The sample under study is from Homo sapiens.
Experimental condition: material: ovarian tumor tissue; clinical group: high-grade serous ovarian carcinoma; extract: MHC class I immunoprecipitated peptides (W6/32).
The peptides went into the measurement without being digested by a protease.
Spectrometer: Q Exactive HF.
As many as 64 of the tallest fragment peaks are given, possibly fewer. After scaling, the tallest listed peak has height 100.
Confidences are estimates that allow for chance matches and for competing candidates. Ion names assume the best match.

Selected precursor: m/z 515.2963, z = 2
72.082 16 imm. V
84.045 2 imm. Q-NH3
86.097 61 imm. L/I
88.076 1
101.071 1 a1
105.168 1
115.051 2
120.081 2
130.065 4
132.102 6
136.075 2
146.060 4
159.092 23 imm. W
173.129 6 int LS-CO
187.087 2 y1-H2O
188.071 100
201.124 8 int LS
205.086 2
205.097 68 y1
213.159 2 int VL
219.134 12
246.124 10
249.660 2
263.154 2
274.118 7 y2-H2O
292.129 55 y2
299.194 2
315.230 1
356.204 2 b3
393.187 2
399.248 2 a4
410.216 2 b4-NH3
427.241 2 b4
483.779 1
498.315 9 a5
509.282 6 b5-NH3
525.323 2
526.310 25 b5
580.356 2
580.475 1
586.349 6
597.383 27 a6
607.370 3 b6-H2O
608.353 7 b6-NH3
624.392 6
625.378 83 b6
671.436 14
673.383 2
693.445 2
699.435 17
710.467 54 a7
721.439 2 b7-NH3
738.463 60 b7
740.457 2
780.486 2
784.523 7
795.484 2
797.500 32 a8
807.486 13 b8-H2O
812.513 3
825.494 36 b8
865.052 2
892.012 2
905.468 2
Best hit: QARAVVLSW (confident, 99%)
Calculated mass: 1028.5767 Da
Bonds covered: 6 of 8
From protein: Fibronectin type III domain-containing protein 3B (FNDC3B, Q53EP0)
Protein positions: 288-296
Order taken from the database: Q1-R3